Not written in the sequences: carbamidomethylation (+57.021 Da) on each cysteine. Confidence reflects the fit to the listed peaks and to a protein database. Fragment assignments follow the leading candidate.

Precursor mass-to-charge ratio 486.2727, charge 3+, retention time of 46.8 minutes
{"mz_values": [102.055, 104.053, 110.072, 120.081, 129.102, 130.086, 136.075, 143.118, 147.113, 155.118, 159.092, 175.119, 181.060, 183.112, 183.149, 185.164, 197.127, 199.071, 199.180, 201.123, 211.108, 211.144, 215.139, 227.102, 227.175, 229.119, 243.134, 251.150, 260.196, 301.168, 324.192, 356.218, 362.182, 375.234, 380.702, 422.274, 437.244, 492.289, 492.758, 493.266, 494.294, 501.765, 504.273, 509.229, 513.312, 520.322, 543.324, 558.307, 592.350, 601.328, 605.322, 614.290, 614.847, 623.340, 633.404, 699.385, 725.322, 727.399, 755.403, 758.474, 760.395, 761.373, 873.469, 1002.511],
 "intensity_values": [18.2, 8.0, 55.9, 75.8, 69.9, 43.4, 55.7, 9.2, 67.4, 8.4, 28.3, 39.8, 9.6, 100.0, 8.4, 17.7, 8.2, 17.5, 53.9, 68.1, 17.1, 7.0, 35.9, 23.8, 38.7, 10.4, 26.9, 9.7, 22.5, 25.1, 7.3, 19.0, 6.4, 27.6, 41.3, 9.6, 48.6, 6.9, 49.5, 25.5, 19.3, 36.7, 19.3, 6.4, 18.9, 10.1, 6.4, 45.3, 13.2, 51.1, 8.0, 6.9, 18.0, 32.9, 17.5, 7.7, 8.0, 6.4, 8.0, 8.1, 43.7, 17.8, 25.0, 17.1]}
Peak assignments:
147.113  y1
260.196  y2
494.294  y4
623.340  y5
760.395  y6
380.702  y6++
873.469  y7
437.244  y7++
1002.511  y8
501.765  y8++
558.307  y9++
614.847  y10++
229.119  b2
129.102  y1-H2O
130.086  y1-NH3
605.322  y5-H2O
492.758  y8-H2O++
211.108  b2-H2O
324.192  b3-H2O
102.055  a1
201.123  a2
199.180  int LL-CO
215.139  int LE-CO
227.175  int LL
243.134  int LE
251.150  int LH
356.218  int LLE
110.072  Imm-H
120.081  Imm-F
Candidate: EVLLELHESFLK (confidence 0.99)
Error: -0.7 ppm | Neutral mass: 1455.796 Da | Order taken from the database: E1-V2, S9-F10

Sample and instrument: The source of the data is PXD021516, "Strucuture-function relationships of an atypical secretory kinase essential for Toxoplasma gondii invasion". The sample material stems from Toxoplasma gondii GT1. Protease: trypsin. Acquisition instrument: Q Exactive Plus.